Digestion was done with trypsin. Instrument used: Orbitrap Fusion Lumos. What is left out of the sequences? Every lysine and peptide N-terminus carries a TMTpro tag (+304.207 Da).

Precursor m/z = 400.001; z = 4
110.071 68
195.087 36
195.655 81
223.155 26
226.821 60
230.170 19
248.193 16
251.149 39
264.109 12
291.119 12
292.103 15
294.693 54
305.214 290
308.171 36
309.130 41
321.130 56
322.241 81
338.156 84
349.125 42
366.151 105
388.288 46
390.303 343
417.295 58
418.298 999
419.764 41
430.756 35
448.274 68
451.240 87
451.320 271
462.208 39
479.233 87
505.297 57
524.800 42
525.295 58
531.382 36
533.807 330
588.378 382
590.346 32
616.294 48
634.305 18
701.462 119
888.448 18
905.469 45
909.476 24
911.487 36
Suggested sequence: IIGNGHLHK, 99%
Mods: only the fixed ones
Elemental formula: C60[13C]14H123N17[15N]4O17
Bonds covered: 8 of 8
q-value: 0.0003
Measured neutral mass: 1595.975 Da
Order taken from the database: none
Assigned peaks: 451.320 is y1; 588.378 is y2; 294.693 is y2++; 701.462 is y3; 419.764 is y4++; 448.274 is y5++; 505.297 is y6++; 533.807 is y7++; 590.346 is y8++; 418.298 is b1; 531.382 is b2; 525.295 is y7-NH3++; 390.303 is a1; 195.087 is internal GH; 223.155 is internal HL-CO; 251.149 is internal HL; 308.171 is internal GHL; 309.130 is internal NGH; 366.151 is internal GNGH; 110.071 is Imm-H; 305.214 is cleaved tag